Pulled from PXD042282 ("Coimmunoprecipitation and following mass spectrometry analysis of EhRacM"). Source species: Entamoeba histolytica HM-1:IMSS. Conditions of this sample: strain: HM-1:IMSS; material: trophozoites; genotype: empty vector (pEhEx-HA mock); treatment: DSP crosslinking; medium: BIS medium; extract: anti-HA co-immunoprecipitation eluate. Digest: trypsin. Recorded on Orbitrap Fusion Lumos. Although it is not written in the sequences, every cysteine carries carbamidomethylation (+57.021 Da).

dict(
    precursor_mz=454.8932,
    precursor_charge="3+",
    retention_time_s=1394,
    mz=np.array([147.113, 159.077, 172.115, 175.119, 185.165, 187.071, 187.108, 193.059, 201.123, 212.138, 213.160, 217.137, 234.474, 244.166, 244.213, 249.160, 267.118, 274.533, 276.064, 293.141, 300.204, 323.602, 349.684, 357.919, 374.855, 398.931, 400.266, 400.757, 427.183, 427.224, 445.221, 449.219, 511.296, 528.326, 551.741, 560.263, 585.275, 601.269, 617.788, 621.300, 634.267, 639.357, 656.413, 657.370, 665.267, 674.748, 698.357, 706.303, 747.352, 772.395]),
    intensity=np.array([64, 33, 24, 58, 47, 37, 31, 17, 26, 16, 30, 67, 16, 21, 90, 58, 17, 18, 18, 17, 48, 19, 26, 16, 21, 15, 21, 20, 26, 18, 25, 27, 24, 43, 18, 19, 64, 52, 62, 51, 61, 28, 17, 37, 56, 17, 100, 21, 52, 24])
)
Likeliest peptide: KGEEFDEQRPK
Est. probability: 99%
Mods: none; Formula: C58H91N17O21; Matched intensity: 25%; Cleavages seen: 7 of 10; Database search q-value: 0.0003; Species: Entamoeba histolytica; Order not fixed by the main ion series: G2-F5
Annotated peaks:
y1	147.113
y2	244.166
y3	400.266
y4	528.326
y5	657.370
y6	772.395
y10(2+)	617.788
b6	706.303
b9(2+)	560.263
y4-NH3	511.296
y5-H2O	639.357
b4-NH3	427.183
b9-NH3(2+)	551.741
prec-NH3(3+)	449.219